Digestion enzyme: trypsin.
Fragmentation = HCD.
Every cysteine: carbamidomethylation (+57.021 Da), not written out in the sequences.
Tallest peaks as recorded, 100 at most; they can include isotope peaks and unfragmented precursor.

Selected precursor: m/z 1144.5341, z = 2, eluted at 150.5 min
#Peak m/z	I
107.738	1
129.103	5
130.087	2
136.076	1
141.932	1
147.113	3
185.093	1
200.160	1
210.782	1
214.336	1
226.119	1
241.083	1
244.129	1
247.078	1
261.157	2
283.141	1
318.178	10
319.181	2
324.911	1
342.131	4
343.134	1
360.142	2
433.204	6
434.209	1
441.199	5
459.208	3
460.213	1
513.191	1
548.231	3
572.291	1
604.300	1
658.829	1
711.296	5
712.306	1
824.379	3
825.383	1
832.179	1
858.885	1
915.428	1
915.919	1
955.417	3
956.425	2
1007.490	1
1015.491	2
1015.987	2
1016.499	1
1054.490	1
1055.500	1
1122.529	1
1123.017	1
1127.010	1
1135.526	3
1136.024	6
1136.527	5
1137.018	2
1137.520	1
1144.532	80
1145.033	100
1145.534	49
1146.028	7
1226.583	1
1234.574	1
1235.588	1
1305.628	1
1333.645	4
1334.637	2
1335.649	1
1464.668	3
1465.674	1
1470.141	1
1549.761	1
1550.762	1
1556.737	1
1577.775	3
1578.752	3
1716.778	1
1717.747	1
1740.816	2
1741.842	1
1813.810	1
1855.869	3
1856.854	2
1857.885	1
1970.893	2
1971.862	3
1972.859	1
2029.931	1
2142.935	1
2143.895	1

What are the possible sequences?
[Acetyl]-SETVICSSRATVMLYDDGNK, probability 0.99

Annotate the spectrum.
y1-H2O+ 129.103, y1-NH3+ 130.087, Imm-Y 136.076, y1+ 147.113, b2-H2O+ 241.083, y2-NH3+ 244.129, y2+ 261.157, y3+ 318.178, y3+ 13C 319.181, b3-H2O+ 342.131, b3-H2O+ 13C 343.134, b3+ 360.142, y4+ 433.204, y4+ 13C 434.209, b4-H2O+ 441.199, b4+ 459.208, b4+ 13C 460.213, y5+ 548.231, b5+ 572.291, y6+ 711.296, y6+ 13C 712.306, y7+ 824.379, y7+ 13C 825.383, y15++ 858.885, y16++ 915.428, y8+ 955.417, y8+ 13C 956.425, y18++ 1015.491, y18++ 13C 1015.987, y9+ 1054.490, y9+ 13C 1055.500, parent-H2O++ 1135.526, parent-NH3++ 1136.024, parent-NH3++ 13C 1136.527, parent++ 1144.532, parent++ 13C 1145.033, parent++ 13C2 1145.534, parent++ 13C3 1146.028, y11+ 1226.583, b11+ 1234.574, b11+ 13C 1235.588, b12+ 1333.645, b12+ 13C 1334.637, b12+ 13C2 1335.649, b13+ 1464.668, b13+ 13C 1465.674, y14+ 1556.737, b14+ 1577.775, y15+ 1716.778, b15+ 1740.816, b16+ 1855.869, b17+ 1970.893

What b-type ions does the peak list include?
b3, b4, b5, b11, b12, b13, b14, b15, b16 and b17.

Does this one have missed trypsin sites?
1 in total, after R9.

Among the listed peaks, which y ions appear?
y1, y2, y3, y4, y5, y6, y7, y8, y9, y11, y14, y15, y16 and y18.